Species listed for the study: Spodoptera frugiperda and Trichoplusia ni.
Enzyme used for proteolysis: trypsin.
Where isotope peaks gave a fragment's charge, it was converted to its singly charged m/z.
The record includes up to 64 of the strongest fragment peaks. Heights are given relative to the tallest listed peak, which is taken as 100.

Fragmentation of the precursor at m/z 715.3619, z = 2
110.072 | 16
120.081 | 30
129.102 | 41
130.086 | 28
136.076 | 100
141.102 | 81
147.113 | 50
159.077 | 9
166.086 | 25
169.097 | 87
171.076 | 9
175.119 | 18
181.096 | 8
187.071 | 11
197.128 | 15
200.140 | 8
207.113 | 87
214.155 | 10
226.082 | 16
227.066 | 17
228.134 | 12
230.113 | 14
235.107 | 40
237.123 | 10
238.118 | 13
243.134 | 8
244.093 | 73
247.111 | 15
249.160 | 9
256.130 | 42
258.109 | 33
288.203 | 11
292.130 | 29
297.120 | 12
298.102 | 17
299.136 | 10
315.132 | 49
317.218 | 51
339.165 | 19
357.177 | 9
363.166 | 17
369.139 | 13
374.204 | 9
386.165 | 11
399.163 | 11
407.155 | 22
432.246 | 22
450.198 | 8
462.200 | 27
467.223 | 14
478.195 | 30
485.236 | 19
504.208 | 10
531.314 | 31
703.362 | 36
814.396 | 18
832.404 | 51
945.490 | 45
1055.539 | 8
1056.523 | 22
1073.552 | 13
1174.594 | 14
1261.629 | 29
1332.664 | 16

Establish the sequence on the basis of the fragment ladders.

Neutral mass 1428.709 Da (precursor m/z 715.3619, 2+).

The y series is read from the C-terminus and starts from water plus a proton (19.018):
y1 147.113: +128.095 = K
y3 317.218: +170.105 = a gap that fits A + V, or G + L/I (order open)
y4 432.246: +115.028 = D
y5 531.314: +99.068 = V
y7 703.362: +172.048 = a gap that fits D + G (order open)
y8 832.404: +129.042 = E
y9 945.490: +113.086 = L/I
y10 1073.552: +128.062 = Q
y11 1174.594: +101.042 = T
y12 1261.629: +87.035 = S
y13 1332.664: +71.035 = A
MH+ exceeds the last y ion by 97.05, corresponding to P

b ladder from the N-terminus, baseline proton = 1.007:
b2 169.097: +168.090 = a gap that fits A + P (order open)
b3 256.130: +87.033 = S
b4 357.177: +101.047 = T
b5 485.236: +128.059 = Q

These steps get as far as PASTQLE[gap 172.048]VD[gap 170.105]K, leaving the gaps open. L stands for leucine or isoleucine, which have the same mass.

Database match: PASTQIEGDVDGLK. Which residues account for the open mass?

The gap of 172.048 is GD, calculated 172.048.
The gap of 170.105 is GL, calculated 170.106.
The peptide's calculated mass is 1428.710 Da.

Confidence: 0.99
Assigned peaks: 129.102 y_1-H2O; 130.086 y_1-NH3; 141.102 a_2; 147.113 y_1; 159.077 internal-AS; 169.097 b_2; 187.071 internal-EG; 228.134 a_3; 230.113 internal-TQ; 238.118 b_3-H2O; 243.134 internal-IE; 256.130 b_3; 317.218 y_3; 339.165 b_4-H2O; 357.177 b_4; 432.246 y_4; 467.223 b_5-H2O; 485.236 b_5; 531.314 y_5; 703.362 y_7; 814.396 y_8-H2O; 832.404 y_8; 945.490 y_9; 1055.539 y_10-H2O; 1056.523 y_10-NH3; 1073.552 y_10; 1174.594 y_11; 1261.629 y_12; 1332.664 y_13